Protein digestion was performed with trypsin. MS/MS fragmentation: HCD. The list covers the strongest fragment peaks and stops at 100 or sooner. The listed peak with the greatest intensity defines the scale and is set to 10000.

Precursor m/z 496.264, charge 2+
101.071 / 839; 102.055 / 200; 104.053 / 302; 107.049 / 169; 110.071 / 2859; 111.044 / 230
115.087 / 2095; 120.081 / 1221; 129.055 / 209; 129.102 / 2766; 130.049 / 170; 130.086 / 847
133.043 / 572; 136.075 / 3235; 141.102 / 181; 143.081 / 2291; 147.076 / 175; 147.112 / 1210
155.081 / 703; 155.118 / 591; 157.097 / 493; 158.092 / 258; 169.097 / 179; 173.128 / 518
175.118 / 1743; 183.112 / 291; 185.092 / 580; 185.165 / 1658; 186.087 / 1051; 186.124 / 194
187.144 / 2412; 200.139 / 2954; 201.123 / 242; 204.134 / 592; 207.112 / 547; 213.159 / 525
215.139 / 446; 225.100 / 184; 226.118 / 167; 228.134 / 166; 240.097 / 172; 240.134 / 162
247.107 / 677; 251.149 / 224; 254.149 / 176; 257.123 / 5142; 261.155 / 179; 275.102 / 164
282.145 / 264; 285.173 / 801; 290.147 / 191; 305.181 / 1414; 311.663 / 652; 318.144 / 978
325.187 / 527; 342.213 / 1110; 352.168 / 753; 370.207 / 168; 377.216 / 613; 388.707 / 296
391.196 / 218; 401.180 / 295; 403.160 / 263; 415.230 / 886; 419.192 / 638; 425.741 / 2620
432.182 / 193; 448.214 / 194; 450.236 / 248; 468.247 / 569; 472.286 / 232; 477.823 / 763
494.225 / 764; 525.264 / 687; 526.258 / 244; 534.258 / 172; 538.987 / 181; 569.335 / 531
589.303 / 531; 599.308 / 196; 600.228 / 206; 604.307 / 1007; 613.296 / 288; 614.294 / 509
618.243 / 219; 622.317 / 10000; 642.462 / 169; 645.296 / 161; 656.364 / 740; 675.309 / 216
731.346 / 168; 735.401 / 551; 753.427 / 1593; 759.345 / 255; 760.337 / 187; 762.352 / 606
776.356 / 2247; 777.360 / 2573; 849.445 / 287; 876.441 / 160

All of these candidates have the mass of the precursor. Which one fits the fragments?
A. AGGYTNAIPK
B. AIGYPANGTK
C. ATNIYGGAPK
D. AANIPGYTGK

D, i.e. AANIPGYTGK.

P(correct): 99%
Interpreted peaks: 147.112 [y1] | 204.134 [y2] | 305.181 [y3] | 468.247 [y4] | 525.264 [y5] | 622.317 [y6] | 311.663 [y6++] | 735.401 [y7] | 849.445 [y8] | 143.081 [b2] | 257.123 [b3] | 370.207 [b4] | 129.102 [y1-H2O] | 130.086 [y1-NH3] | 186.124 [y2-H2O] | 604.307 [y6-H2O] | 240.097 [b3-NH3] | 450.236 [b5-NH3] | 115.087 [a2] | 342.213 [a4] | 318.144 [int. PGY] | 325.187 [int. NIP] | 419.192 [int. PGYT] | 136.075 [Y immonium]